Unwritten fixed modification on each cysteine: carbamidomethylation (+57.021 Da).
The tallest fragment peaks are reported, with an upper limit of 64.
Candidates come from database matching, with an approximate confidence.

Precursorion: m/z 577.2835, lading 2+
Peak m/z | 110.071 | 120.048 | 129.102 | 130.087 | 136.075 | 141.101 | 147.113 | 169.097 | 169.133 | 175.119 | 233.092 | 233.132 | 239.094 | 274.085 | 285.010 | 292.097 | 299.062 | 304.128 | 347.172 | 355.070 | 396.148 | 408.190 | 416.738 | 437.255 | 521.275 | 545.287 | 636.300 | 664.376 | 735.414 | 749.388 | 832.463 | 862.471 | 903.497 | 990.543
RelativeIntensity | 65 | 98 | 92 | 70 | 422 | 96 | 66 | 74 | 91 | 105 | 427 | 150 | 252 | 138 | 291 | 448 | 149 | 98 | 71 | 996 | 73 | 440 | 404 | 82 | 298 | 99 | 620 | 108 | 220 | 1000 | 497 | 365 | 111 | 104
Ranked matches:
1) GSM[Oxidation]ILDICTK, firm
Modified residues: oxidation on M3; Calculated monoisotopic mass: 1152.5519 Da; Precursor error: +0.5 ppm; Share of listed intensity explained: 42%; Backbone bonds with an ion: 6 of 9; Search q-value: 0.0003; Protein match: Complement C3 (C3, Q2UVX4); Residues: 1381-1390; Measured neutral mass: 1152.552 Da
Annotated peaks: y6 = 749.388; y5 = 636.300; b3 = 292.097; y3 = 408.190; y7 = 862.471; y4 = 521.275; b3-H2O = 274.085; precursor-CH4SO++ = 545.287; y1-H2O = 129.102; y1-NH3 = 130.087; y1 = 147.113

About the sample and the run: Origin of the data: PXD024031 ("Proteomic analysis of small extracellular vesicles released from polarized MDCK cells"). The biological source of the sample is Canis lupus familiaris. The sample: strain: MDCK; material: small extracellular vesicles (100,000 g pellet) from conditioned medium; medium: culture medium without fetal bovine serum. Protease: trypsin. Which instrument? Q Exactive.